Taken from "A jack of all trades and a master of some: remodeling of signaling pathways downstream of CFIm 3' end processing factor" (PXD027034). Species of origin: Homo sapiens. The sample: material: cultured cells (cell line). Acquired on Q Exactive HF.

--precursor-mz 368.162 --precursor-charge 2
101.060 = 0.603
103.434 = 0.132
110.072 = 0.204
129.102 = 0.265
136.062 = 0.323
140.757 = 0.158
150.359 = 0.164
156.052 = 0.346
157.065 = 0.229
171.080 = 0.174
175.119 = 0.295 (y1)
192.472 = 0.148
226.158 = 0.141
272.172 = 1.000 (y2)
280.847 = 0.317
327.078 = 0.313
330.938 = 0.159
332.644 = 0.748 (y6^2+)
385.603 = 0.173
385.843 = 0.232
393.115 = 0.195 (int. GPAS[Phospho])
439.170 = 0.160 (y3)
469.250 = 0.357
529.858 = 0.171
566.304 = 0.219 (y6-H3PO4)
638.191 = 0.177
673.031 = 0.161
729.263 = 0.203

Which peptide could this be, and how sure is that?
AGPAS[Phospho]PR - 95%

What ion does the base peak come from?
The peak at m/z 272.172 is y2: the last 2 residues (PR), charge 1+.

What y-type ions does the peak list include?
y1, y2, y3 and y6.

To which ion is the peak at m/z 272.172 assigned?
Assignment for m/z 272.172: y2, i.e. the last 2 residues (PR), charge 1+.